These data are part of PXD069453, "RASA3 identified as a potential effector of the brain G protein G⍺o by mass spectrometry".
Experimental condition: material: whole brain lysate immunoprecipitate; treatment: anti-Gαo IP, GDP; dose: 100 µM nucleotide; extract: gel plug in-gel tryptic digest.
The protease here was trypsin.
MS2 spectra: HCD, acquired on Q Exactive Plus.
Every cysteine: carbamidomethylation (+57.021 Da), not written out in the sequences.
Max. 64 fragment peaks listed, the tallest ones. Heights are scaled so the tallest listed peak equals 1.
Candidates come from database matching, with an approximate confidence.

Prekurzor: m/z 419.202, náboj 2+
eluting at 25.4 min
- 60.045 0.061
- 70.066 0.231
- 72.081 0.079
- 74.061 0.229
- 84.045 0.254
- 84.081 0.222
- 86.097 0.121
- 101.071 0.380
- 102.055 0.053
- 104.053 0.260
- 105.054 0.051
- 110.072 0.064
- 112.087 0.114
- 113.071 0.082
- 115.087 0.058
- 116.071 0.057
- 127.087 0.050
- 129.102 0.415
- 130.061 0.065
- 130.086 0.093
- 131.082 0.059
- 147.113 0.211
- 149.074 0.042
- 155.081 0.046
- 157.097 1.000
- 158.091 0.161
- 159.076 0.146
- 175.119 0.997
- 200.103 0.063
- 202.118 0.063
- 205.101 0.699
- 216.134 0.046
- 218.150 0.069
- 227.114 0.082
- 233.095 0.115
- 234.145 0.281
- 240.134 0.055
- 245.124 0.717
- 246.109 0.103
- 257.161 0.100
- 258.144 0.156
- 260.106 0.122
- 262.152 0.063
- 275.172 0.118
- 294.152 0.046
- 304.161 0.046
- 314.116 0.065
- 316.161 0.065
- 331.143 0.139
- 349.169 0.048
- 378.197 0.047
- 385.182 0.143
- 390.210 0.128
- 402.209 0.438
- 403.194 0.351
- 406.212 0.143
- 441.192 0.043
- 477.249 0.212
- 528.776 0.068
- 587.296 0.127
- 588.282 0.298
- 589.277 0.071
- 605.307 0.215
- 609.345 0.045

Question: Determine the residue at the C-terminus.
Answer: The residue is lysine (K).

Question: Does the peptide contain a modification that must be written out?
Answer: No, none to report.

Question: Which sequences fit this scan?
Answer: TMQAMQK
Match probability: 0.99

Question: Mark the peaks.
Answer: 74.061 [a1] | 84.045 [immonium Q-NH3] | 84.081 [immonium K-NH3] | 101.071 [immonium Q] | 104.053 [immonium M] | 129.102 [y1-H2O] | 130.086 [y1-NH3] | 147.113 [y1] | 205.101 [a2] | 233.095 [b2] | 257.161 [y2-H2O] | 258.144 [y2-NH3] | 275.172 [y2] | 331.143 [MQA internal] | 406.212 [y3] | 477.249 [y4] | 588.282 [y5-NH3] | 605.307 [y5]